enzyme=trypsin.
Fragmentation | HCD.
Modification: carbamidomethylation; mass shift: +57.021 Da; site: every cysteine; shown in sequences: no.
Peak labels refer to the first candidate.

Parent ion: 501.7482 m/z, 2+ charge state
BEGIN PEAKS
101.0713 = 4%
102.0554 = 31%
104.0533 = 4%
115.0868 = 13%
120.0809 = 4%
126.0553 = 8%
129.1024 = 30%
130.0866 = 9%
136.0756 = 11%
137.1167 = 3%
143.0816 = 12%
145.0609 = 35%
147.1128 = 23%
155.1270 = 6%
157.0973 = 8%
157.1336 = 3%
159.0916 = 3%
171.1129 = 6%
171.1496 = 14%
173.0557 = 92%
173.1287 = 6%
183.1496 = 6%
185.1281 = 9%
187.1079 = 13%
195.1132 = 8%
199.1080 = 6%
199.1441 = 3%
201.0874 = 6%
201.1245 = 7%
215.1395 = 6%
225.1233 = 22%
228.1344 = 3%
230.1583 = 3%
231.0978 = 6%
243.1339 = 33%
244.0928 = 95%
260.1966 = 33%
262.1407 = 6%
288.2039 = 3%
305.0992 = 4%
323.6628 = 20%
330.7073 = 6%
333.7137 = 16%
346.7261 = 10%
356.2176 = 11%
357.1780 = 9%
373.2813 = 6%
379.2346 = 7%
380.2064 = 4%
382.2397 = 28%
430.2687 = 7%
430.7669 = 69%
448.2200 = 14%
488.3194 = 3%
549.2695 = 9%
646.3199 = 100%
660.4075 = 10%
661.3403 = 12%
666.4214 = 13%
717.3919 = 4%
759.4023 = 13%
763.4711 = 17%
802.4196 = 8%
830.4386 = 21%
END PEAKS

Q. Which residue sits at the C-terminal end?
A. Lysine (K).

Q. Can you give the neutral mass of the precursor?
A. The expression (m/z − 1.00728) × 2 evaluates to 1001.482 Da.

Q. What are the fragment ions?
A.
y1 147.1128
y2 262.1407
y3 448.2200
y4 549.2695
y5 646.3199
y5^2 323.6628
y6 759.4023
y6^2 380.2064
y7 830.4386
b1 173.0557
b2 244.0928
b3 357.1780
y1-H2O 129.1024
y1-NH3 130.0866
a1 145.0609
int. AL-CO 157.1336
int. PT-CO 171.1129
int. AL 185.1281
int. PT 199.1080
immonium E 102.0554
immonium W 159.0916

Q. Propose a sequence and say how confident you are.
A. (carb)-EALPTWDK (confidence 0.99)

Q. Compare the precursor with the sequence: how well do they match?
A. That is an error of 0.0 ppm, since the calculated m/z is 501.7482.